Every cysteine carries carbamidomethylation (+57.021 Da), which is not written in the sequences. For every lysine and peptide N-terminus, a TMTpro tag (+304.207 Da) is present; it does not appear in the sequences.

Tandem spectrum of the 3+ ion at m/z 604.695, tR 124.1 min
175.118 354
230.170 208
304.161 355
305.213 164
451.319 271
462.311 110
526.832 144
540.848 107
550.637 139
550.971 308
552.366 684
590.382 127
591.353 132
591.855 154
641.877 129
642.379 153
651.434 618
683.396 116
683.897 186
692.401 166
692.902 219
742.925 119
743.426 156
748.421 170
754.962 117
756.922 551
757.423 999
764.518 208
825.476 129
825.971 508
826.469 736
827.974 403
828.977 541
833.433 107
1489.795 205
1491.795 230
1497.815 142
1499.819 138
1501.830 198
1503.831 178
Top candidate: EKLTVLSEER
Match confidence: fairly confident, 90%
Modified residues: only the fixed ones; Formula: C67[13C]14H140N16[15N]4O25; Explained intensity: 12%; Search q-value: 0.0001; Organism: Homo sapiens
Explained peaks: 175.12 -> y1, 304.16 -> y2, 305.21 -> intact tag, 540.85 -> b4^2+, 590.38 -> b5^2+, 754.96 -> b8^2+, 833.43 -> y7

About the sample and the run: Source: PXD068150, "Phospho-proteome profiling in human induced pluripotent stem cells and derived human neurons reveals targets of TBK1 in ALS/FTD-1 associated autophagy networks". Sample: Homo sapiens. Recorded for this sample: method: TMTpro 18-plex, Orbitrap HCD MS2. The digest was prepared with trypsin. The data were collected using HCD fragmentation.